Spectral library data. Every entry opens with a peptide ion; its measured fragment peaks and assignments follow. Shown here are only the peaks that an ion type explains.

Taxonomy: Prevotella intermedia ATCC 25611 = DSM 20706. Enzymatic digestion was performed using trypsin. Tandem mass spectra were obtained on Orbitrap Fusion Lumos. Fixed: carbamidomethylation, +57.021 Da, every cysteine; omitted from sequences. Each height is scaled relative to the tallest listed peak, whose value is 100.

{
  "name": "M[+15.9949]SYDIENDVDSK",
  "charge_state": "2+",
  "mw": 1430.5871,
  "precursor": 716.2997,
  "peaks": [[129.102, 42, "y1-H2O"], [130.086, 16, "y1-NH3"], [136.075, 78, "immonium Y"], [147.112, 39, "y1"], [171.076, 12, "b2-CH4SO"], [207.079, 50, "a2"], [216.134, 14, "y2-H2O"], [234.145, 88, "y2"], [235.074, 85, "b2"], [279.098, 19, "int YD"], [329.146, 11, "int NDV"], [334.138, 16, "b3-CH4SO"], [348.120, 19, "int SYD-H2O"], [349.172, 59, "y3"], [366.129, 20, "int SYD"], [380.128, 12, "b3-H2O"], [398.138, 46, "b3"], [444.170, 14, "int NDVD"], [448.240, 35, "y4"], [495.153, 17, "b4-H2O"], [513.165, 40, "b4"], [563.265, 26, "y5"], [677.311, 38, "y6"], [788.342, 19, "y7-H2O"], [806.352, 100, "y7"], [919.435, 55, "y8"], [1034.464, 79, "y9"], [1197.525, 52, "y10"], [1284.547, 14, "y11"]]
}
ID confidence: 0.99

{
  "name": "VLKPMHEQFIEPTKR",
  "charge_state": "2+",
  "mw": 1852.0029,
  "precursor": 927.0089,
  "peaks": [[110.071, 16, "immonium H"], [175.119, 68, "y1"], [501.316, 65, "y4"], [642.837, 41, "y10 2+"], [743.443, 24, "y6"], [756.885, 100, "y12 2+"], [820.934, 27, "y13 2+"], [821.431, 35, "y13 2+ iso1"], [1018.566, 43, "y8"], [1147.607, 76, "y9"], [1512.768, 96, "y12"]]
}
ID confidence: 0.99

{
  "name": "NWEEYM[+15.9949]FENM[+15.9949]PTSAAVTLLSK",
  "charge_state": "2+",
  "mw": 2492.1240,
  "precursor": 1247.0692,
  "peaks": [[129.102, 14, "y1-H2O"], [136.076, 10, "immonium Y"], [147.113, 16, "y1"], [159.091, 15, "immonium W"], [215.139, 11, "int TL"], [216.134, 10, "y2-H2O"], [234.145, 45, "y2"], [273.135, 41, "a2"], [284.103, 18, "b2-NH3"], [301.130, 56, "b2"], [314.207, 8, "int VTL"], [347.229, 49, "y3"], [428.215, 13, "int PTSAA"], [430.173, 34, "b3"], [440.147, 8, "int EYM[+15.9949]"], [460.314, 28, "y4"], [527.281, 15, "int PTSAAV"], [538.197, 13, "int M[+15.9949]FEN"], [542.187, 13, "b4-NH3"], [559.216, 20, "b4"], [561.361, 64, "y5"], [660.428, 22, "y6"], [694.284, 8, "a5"], [722.275, 12, "b5"], [731.468, 24, "y7"], [802.500, 12, "y8"], [889.536, 20, "y9"], [1069.623, 13, "y11-H2O"], [1087.636, 100, "y11"], [1170.667, 11, "y12-CH4SO"], [1234.675, 11, "y12"], [1284.714, 15, "y13-CH4SO"], [1348.708, 14, "y13"], [1389.476, 9, "b10-NH3"], [1406.508, 10, "b10"], [1413.765, 11, "y14-CH4SO"], [1560.826, 12, "y15-CH4SO"], [1624.827, 11, "y15"], [1707.866, 9, "y16-CH4SO"]]
}
ID confidence: 0.99